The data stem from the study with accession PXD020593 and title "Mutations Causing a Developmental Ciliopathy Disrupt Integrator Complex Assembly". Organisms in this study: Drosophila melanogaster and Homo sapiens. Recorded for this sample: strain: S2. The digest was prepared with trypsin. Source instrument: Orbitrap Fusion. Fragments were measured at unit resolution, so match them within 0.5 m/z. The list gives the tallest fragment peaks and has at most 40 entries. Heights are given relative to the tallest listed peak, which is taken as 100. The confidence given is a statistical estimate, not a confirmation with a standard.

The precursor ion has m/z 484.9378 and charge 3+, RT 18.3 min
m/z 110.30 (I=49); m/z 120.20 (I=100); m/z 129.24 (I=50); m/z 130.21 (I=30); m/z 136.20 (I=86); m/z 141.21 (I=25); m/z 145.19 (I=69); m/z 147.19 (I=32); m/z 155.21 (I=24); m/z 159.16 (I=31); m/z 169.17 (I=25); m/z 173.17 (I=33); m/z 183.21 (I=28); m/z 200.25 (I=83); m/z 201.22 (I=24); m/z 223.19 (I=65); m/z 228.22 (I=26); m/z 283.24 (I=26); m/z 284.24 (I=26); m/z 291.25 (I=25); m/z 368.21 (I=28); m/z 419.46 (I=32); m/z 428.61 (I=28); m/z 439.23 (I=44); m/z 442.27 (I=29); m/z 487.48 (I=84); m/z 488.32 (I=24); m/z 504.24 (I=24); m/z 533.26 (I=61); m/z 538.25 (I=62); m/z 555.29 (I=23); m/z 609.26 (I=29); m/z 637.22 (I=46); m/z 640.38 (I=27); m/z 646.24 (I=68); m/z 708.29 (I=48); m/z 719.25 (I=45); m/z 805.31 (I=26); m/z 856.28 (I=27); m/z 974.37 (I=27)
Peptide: VHMAVVAVINQSGK (very strong, 99%)
Modified residues: none
Formula: C63H109N19O18S
Calculated mass: 1451.7919 Da
Intensity explained: 35%
Bond coverage: 10 of 13
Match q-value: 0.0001
Protein's organism: Drosophila melanogaster
Neutral mass: 1451.792 Da
Order not shown by the fragments: V1-M3, S12-G13
Fragment assignments:
  110.30 H immonium
  129.24 y1-H2O
  147.19 y1
  291.25 y3
  368.21 b3
  419.46 y4
  439.23 b4
  533.26 y5
  538.25 b5
  609.26 y12++ or a6
  637.22 b6
  646.24 y6
  708.29 b7